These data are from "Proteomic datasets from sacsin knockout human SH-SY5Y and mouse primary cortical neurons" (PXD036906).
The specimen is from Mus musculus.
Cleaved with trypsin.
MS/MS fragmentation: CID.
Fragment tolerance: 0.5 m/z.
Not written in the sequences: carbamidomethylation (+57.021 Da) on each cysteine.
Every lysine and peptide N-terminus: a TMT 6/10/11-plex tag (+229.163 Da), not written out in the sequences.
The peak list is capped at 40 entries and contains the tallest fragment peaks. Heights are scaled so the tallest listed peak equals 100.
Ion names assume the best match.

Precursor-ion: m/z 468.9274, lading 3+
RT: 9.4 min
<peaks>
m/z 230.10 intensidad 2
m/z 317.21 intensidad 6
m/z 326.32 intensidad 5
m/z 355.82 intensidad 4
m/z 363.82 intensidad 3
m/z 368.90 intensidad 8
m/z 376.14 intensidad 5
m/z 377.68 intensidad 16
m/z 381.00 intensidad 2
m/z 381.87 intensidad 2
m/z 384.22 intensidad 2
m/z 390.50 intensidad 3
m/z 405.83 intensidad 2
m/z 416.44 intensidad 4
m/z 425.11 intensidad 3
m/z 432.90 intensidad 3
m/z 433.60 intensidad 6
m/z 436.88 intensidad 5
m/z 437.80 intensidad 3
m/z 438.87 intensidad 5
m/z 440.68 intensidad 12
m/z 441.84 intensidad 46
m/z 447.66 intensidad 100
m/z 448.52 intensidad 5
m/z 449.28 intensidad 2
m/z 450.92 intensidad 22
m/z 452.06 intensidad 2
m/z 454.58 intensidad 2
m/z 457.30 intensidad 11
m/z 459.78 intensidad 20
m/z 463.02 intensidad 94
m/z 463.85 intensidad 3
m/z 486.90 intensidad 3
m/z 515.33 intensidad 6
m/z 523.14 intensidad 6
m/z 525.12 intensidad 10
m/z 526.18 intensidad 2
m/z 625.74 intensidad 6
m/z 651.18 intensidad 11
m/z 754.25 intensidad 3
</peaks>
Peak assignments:
463.02 p-H2O+++
441.84 b6++
377.68 b5++
440.68 y5++
651.18 y3
525.12 b3
523.14 y2
376.14 y1
754.25 b5
526.18 b3 iso1
Match: SAHTQQM(ox)K [99%]
Precursor error: +0.5 ppm
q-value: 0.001
Source protein: Protein unc-13 homolog A (Unc13a, Q4KUS2)
Protein positions: 663-670
Neutral mass: 1403.760 Da
Order taken from the database: S1-H3, T4-Q5